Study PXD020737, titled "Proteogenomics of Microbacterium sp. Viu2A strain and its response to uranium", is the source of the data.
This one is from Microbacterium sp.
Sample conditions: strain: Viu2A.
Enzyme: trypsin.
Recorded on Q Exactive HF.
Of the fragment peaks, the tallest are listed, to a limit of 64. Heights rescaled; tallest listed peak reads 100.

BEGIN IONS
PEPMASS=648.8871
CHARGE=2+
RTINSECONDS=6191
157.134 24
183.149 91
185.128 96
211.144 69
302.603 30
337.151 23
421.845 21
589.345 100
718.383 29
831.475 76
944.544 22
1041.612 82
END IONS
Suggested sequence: ALAPLIEPGFLR
Certainty: 99%
PTMs: none
Chemical formula: C62H101N15O15
Calculated mass: 1295.7602 Da
Precursor mass error: -0.4 ppm
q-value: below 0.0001
Observed mass: 1295.760 Da
Residues whose order the peaks leave open: A1-L2, P8-R12
Ions assigned:
157.134: a2
183.149: int. PL-CO
185.128: b2
211.144: int. PL
589.345: y5
718.383: y6
831.475: y7
944.544: y8
1041.612: y9